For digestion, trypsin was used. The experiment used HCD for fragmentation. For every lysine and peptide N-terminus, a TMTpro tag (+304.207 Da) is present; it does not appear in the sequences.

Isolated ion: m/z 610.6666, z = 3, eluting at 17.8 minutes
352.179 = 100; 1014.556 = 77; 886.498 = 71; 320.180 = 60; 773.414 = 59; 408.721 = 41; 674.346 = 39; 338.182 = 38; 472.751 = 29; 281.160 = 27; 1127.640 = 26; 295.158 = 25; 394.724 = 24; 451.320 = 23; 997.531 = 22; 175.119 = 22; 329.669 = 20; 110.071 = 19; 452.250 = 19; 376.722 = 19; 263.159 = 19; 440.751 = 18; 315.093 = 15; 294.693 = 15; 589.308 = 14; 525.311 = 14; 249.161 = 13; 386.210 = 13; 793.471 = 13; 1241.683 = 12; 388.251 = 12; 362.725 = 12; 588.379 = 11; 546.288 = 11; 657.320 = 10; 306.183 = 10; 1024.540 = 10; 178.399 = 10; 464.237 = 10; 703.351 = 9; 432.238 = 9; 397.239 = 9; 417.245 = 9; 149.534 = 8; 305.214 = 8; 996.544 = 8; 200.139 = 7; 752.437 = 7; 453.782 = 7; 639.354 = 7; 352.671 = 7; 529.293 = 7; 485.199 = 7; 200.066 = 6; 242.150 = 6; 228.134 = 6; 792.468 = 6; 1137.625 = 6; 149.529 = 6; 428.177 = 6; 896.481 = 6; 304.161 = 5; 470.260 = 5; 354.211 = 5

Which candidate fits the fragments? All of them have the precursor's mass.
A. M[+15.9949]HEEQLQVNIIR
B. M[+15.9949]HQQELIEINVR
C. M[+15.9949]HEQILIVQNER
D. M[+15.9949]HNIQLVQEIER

It's D: M[+15.9949]HNIQLVQEIER. b and y ions that find a matching peak: 5 for A, 5 for B, 6 for C and 18 for D.

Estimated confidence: 99%
What each peak is: {"110.071": "immonium H", "175.119": "y1+", "200.139": "internal NI-CO", "228.134": "internal NI", "242.150": "internal IQ", "295.158": "b2++", "304.161": "y2+", "305.214": "tag ion", "352.179": "b3++", "408.721": "b4++", "417.245": "y3+", "452.250": "b1+", "464.237": "b5-NH3++", "470.260": "internal LVQE", "472.751": "b5++", "525.311": "b2-CH4SO+", "529.293": "b6++", "546.288": "y4+", "589.308": "b2+", "639.354": "b3-CH4SO+", "657.320": "y5-NH3+", "674.346": "y5+", "703.351": "b3+", "752.437": "b4-CH4SO+", "773.414": "y6+", "886.498": "y7+", "996.544": "y8-H2O+", "997.531": "y8-NH3+", "1014.556": "y8+", "1127.640": "y9+", "1241.683": "y10+"}